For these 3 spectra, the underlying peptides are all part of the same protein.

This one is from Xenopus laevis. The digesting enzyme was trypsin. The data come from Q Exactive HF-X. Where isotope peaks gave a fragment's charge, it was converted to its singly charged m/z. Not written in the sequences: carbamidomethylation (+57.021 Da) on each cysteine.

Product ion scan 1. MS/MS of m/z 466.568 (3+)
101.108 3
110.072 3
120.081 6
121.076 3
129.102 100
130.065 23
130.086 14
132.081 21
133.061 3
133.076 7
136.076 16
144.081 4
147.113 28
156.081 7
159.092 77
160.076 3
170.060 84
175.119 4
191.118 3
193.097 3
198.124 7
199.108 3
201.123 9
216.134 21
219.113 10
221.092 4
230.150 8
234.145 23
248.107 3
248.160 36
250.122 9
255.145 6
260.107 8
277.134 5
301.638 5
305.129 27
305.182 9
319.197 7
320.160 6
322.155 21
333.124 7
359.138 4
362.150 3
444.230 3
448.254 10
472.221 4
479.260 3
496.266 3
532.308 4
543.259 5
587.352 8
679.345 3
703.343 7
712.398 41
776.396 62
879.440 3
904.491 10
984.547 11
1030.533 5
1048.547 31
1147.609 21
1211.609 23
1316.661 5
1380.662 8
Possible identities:
1) WYGSKPM[Oxidation]NLASK - secure
Assignments:
147.113,y1 +K
234.145,y2 +S
305.182,y3 +A
532.308,y5 +NL
679.345,y6 +M[Oxidation]
776.396,y7 +P
904.491,y8 +K
496.266,y9^2 +S
1048.547,y10 +G
1211.609,y11 +Y
129.102,y1-H2O
130.086,y1-NH3
216.134,y2-H2O
201.123,y4-NH3^2
712.398,y7-CH4SO
984.547,y10-CH4SO
1030.533,y10-H2O
1147.609,y11-CH4SO
322.155,a2
359.138,int(PM[Oxidation]N)
472.221,int(PM[Oxidation]NL)
543.259,int(PM[Oxidation]NLA)
101.108,K immonium
136.076,Y immonium
159.092,W immonium

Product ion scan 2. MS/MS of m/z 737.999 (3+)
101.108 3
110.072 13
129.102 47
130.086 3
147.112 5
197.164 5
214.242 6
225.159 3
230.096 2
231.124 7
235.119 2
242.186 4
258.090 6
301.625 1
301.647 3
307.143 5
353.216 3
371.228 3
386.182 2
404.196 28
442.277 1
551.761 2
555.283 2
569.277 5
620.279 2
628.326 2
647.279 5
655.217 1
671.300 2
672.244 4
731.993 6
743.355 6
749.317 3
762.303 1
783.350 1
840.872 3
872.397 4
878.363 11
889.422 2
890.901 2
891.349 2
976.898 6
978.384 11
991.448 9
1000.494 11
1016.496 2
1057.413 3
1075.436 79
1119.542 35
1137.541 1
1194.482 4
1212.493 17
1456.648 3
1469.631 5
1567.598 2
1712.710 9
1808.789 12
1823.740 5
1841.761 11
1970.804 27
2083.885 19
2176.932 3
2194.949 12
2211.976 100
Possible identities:
1) KLEEGADEKHPSEDNEPCK - secure
Assignments:
147.112,y1 +K
307.143,y2 +C
404.196,y3 +P
647.279,y5 +NE
762.303,y6 +D
891.349,y7 +E
978.384,y8 +S
1075.436,y9 +P
1212.493,y10 +H
1469.631,y12 +EK
1712.710,y15 +GAD
1841.761,y16 +E
1970.804,y17 +E
2083.885,y18 +L
242.186,b2 +KL
371.228,b3 +E
628.326,b6 +EGA
743.355,b7 +D
872.397,b8 +E
1000.494,b9 +K
1137.541,b10 +H
569.277,b10^2
783.350,b14^2
1808.789,b16 +NE
129.102,y1-H2O
130.086,y1-NH3
386.182,y3-H2O
1194.482,y10-H2O
1823.740,y16-H2O
976.898,y17-H2O^2
225.159,b2-NH3
353.216,b3-H2O
1119.542,b10-H2O
101.108,a1
731.993,precursor-H2O^3
2211.976,precursor
230.096,int(PC-CO)
235.119,int(HP)
258.090,int(PC)
672.244,int(PSEDNE)
110.072,H immonium

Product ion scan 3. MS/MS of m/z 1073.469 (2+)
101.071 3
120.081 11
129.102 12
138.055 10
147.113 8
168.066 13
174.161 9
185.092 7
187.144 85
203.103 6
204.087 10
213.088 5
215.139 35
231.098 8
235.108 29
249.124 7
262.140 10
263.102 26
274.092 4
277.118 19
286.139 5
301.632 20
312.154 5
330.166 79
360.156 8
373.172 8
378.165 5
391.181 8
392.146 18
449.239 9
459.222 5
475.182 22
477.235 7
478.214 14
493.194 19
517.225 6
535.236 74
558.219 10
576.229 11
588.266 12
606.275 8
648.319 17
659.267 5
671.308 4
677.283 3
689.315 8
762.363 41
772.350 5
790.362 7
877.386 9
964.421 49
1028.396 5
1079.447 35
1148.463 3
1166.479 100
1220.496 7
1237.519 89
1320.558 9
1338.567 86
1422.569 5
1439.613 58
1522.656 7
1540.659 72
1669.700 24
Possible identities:
1) TIDFETTTASDSDNLGSEDK - secure
Assignments:
147.113,y1 +K
262.140,y2 +D
391.181,y3 +E
478.214,y4 +S
535.236,y5 +G
648.319,y6 +L
762.363,y7 +N
877.386,y8 +D
964.421,y9 +S
1079.447,y10 +D
1166.479,y11 +S
1237.519,y12 +A
1338.567,y13 +T
1439.613,y14 +T
1540.659,y15 +T
1669.700,y16 +E
215.139,b2 +TI
330.166,b3 +D
477.235,b4 +F
606.275,b5 +E
129.102,y1-H2O
373.172,y3-H2O
517.225,y5-H2O
1148.463,y11-H2O
1220.496,y12-NH3
1320.558,y13-H2O
1522.656,y15-H2O
312.154,b3-H2O
459.222,b4-H2O
588.266,b5-H2O
689.315,b6-H2O
790.362,b7-H2O
187.144,a2
449.239,a4
185.092,int(TT-H2O)
203.103,int(TT)
213.088,int(ET-H2O)
231.098,int(ET)
235.108,int(DF-CO)
249.124,int(FE-CO)
263.102,int(DF)
277.118,int(FE)
360.156,int(FET-H2O)
378.165,int(FET)
392.146,int(DFE)
493.194,int(DFET)
120.081,F immonium

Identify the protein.
Alpha-2-antiplasmin isoform X1 (serpinf2.L, A0A1L8HD88).

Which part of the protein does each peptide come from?
TIDFETTTASDSDNLGSEDK (93-112), KLEEGADEKHPSEDNEPCK (168-186), WYGSKPMNLASK (318-329).

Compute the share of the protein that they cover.
51 of 591 residues, which is 9%.